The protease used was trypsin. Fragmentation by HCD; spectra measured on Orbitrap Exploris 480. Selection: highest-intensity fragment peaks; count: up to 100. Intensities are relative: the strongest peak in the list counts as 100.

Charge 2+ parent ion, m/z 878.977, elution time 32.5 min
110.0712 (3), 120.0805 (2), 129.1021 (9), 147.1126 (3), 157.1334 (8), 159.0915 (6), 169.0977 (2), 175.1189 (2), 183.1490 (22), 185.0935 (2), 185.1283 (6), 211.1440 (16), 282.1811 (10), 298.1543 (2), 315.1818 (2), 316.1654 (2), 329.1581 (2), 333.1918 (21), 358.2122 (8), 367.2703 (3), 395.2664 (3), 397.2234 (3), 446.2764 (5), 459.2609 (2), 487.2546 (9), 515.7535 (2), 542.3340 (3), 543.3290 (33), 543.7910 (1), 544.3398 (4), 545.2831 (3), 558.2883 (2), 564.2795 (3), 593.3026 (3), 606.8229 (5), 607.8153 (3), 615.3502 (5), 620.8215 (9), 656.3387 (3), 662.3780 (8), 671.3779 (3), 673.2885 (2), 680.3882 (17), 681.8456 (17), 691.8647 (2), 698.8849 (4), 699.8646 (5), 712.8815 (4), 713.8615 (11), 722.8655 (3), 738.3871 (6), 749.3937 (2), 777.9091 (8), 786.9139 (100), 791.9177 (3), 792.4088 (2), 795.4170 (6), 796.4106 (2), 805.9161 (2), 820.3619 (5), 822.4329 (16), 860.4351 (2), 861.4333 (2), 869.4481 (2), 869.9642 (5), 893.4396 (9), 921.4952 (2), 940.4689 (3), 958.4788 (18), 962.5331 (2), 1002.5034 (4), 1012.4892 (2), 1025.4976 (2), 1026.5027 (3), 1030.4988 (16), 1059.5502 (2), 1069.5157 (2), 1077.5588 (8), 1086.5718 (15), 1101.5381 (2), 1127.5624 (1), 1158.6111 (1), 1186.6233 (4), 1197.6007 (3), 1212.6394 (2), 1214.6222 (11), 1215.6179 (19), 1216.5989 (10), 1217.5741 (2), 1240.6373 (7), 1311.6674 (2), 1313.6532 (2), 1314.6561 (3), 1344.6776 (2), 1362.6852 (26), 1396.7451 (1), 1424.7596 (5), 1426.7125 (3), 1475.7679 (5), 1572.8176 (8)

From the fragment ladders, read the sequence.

Neutral precursor mass: 1755.939 Da, from m/z 878.977 at charge 2+.

y ions in order from the C-terminus, measured from water plus a proton (19.018):
y1 147.1126: +128.0948 = K
y2 333.1918: +186.0792 = W
y3 446.2764: +113.0846 = L/I
y4 543.3290: +97.0526 = P
y5 680.3882: +137.0592 = H
y6 795.4170: +115.0288 = D
y7 958.4788: +163.0618 = Y
y8 1086.5718: +128.0930 = K
y9 1215.6179: +129.0461 = E
y10 1362.6852: +147.0673 = F
y11 1475.7679: +113.0827 = L/I
y12 1572.8176: +97.0497 = P
Going from the last y ion to the whole peptide (MH+): 184.13 = a gap that fits A + L/I (order open)

b series from the N-terminal end, starting value H+ (1.007):
b2 185.1283: +184.1210 = a gap that fits A + L/I (order open)
b3 282.1811: +97.0528 = P
b4 395.2664: +113.0853 = L/I
b5 542.3340: +147.0676 = F
b6 671.3779: +129.0439 = E
b8 962.5331: +291.1552 = a gap that fits K + Y (order open)
b9 1077.5588: +115.0257 = D
b10 1214.6222: +137.0634 = H
b11 1311.6674: +97.0452 = P
b12 1424.7596: +113.0922 = L/I
From the last b ion to the whole peptide (MH+, less water): 314.18 = a gap that fits K + W (order open)

These steps get as far as <184.1210>PLFEKYDHPLWK, leaving the gaps open. I and L are not distinguished.

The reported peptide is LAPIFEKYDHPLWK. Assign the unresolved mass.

LA accounts for the 184.1210 gap (calc. 184.121).
The whole peptide comes to 1755.935 Da, against 1755.939 measured.

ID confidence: 99%
Ions assigned: {"147.1126": "y1", "333.1918": "y2", "446.2764": "y3", "543.3290": "y4", "680.3882": "y5", "795.4170": "y6", "958.4788": "y7", "1086.5718": "y8", "543.7910": "y8^2", "1215.6179": "y9", "1362.6852": "y10", "681.8456": "y10^2", "1475.7679": "y11", "738.3871": "y11^2", "1572.8176": "y12", "786.9139": "y12^2", "822.4329": "y13^2", "185.1283": "b2", "282.1811": "b3", "395.2664": "b4", "542.3340": "b5", "671.3779": "b6", "962.5331": "b8", "1077.5588": "b9", "1214.6222": "b10", "607.8153": "b10^2", "1311.6674": "b11", "656.3387": "b11^2", "1424.7596": "b12", "712.8815": "b12^2", "805.9161": "b13^2", "129.1021": "y1-H2O", "315.1818": "y2-H2O", "316.1654": "y2-NH3", "940.4689": "y7-H2O", "1344.6776": "y10-H2O", "777.9091": "y12-H2O^2", "1059.5502": "b9-H2O", "1197.6007": "b10-NH3", "157.1334": "a2", "367.2703": "a4", "1186.6233": "a10", "869.9642": "p-H2O^2", "169.0977": "internal-AP", "183.1490": "internal-PI-CO", "211.1440": "internal-PI", "358.2122": "internal-PIF", "397.2234": "internal-PLW", "487.2546": "internal-PIFE", "615.3502": "internal-PIFEK", "110.0712": "H immonium", "120.0805": "F immonium", "159.0915": "W immonium"}